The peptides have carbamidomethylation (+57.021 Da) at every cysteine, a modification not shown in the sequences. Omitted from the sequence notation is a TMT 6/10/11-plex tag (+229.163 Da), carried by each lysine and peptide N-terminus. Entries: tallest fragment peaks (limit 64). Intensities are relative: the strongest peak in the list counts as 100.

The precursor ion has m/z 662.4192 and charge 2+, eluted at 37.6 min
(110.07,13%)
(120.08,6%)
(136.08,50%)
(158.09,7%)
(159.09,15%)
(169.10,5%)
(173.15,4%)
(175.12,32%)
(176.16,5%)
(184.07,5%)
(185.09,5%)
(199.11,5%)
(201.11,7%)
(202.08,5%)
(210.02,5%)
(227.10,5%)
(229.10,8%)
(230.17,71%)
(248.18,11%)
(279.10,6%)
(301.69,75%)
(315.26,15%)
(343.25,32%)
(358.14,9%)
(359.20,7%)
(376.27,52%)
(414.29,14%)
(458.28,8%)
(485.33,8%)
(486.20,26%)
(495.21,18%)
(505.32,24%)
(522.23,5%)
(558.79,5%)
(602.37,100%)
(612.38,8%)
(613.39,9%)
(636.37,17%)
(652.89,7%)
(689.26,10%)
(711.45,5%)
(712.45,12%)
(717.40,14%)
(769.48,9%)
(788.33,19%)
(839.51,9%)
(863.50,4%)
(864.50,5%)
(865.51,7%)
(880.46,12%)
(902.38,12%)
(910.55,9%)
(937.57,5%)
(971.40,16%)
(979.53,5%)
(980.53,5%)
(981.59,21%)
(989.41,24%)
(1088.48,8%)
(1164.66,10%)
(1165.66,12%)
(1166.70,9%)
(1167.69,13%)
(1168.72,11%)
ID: LAAGAVGPALVR
Probability correct: 99%
PTMs: only the fixed ones; Elemental formula: C57[13C]4H107N16[15N]O15; Explained intensity: 27%; Protein's organism: Oceanidesulfovibrio marinus; Precursor neutral mass: 1322.824 Da
Matched peaks: 158.09 -> y_1-NH3; 175.12 -> y_1; 230.17 -> whole tag; 315.26 -> a_1; 343.25 -> b_1; 414.29 -> b_2; 485.33 -> b_3; 612.38 -> y_6; 613.39 -> b_5; 711.45 -> y_7; 712.45 -> b_6; 769.48 -> b_7; 839.51 -> y_9; 910.55 -> y_10; 937.57 -> b_9; 981.59 -> y_11

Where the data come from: organism=Oceanidesulfovibrio marinus. Sample conditions: run type: fraction series; strain: CS1; material: cells. Cleavage enzyme: trypsin. Instrument: Q Exactive Plus, HCD.